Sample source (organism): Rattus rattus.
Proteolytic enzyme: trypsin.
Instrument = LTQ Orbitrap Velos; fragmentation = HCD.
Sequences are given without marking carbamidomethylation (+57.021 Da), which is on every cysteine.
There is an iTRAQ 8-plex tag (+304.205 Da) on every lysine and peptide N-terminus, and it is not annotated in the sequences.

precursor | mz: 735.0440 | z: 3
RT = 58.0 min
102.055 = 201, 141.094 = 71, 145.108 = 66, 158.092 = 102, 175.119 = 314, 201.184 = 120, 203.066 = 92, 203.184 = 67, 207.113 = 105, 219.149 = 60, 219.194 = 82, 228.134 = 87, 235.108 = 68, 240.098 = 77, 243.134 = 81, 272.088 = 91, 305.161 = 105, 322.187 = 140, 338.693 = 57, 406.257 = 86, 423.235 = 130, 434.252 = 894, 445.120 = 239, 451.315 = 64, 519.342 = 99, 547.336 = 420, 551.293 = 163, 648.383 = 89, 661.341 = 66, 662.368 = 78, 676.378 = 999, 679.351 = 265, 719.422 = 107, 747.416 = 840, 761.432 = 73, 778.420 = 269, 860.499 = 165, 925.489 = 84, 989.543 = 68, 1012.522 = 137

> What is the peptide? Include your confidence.
EIEAIESDSFVQQTFR (99%)

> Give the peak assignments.
b3 = 676.378 | b1 = 434.252 | b4 = 747.416 | b2 = 547.336 | y1 = 175.119 | y6 = 778.420 | y5 = 679.351 | immonium E = 102.055 | b5 = 860.499 | y4 = 551.293 | y2 = 322.187 | y8 = 1012.522 | y3 = 423.235 | a4 = 719.422 | internal-SF-CO = 207.113 | y2-NH3 = 305.161 | y1-NH3 = 158.092 | a2 = 519.342 | internal-SD = 203.066 | a3 = 648.383 | internal-VQ = 228.134 | a1 = 406.257 | y7 = 925.489 | internal-IE = 243.134 | b6 = 989.543 | internal-SF = 235.108 | y5-H2O = 661.341

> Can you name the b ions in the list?
b1, b2, b3, b4, b5 and b6.

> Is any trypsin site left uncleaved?
No missed cleavages.